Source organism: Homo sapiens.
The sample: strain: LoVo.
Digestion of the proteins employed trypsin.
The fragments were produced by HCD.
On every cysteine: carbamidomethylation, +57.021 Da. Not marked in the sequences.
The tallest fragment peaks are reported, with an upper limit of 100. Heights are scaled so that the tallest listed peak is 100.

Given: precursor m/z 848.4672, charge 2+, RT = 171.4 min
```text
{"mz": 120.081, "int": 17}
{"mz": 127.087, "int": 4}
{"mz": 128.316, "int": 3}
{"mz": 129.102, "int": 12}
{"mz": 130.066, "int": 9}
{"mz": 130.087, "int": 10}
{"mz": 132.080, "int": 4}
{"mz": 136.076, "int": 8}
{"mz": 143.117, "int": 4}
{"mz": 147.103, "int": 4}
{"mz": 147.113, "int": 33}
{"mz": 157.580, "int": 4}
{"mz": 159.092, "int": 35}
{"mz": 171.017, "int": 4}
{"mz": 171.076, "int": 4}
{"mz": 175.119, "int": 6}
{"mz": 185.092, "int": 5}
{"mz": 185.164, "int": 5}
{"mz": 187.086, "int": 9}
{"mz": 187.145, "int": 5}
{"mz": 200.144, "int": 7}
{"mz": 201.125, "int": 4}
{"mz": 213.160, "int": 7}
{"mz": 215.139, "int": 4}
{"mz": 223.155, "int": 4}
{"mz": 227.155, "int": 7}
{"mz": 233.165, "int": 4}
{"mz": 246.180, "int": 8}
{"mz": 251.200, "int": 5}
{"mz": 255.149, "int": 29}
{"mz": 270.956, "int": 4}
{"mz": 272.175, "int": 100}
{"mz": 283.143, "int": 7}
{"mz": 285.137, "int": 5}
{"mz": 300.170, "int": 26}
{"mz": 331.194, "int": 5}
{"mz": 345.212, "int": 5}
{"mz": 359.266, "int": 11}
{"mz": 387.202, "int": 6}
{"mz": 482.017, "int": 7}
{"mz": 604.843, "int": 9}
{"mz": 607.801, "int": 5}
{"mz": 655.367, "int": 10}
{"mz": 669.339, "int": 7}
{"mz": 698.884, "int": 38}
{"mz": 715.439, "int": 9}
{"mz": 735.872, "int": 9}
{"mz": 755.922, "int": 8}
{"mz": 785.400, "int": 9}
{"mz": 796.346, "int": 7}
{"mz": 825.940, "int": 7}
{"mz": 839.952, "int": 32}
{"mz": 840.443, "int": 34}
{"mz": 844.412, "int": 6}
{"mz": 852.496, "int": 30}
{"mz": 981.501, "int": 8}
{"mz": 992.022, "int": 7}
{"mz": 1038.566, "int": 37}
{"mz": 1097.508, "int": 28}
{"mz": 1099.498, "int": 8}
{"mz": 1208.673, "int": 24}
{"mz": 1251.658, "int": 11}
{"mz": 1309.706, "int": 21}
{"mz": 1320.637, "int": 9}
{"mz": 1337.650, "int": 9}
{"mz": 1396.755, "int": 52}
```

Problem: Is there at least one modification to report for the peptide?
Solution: No, none to report.

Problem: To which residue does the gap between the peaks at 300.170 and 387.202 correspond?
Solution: The gap is 87.032, which matches serine (S), residue mass 87.032.

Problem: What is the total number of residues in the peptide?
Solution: A total of 14 residues.

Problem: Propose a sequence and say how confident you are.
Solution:
  WLSTGLWHNLELVK [near certain]

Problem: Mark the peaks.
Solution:
ion	m/z
y1-H2O	129.102
y1-NH3	130.087
y1	147.113
Imm-W	159.092
internal LV-CO	185.164
internal LS	201.125
internal LV	213.160
y2	246.180
a2	272.175
b2	300.170
y3	359.266
b3	387.202
y10++	604.843
y11++	655.367
b11++	669.339
y12++	698.884
y6	715.439
parent-NH3++	839.952
y7	852.496
b8	981.501
y8	1038.566
y10	1208.673
y11	1309.706
b11-NH3	1320.637
b11	1337.650
y12	1396.755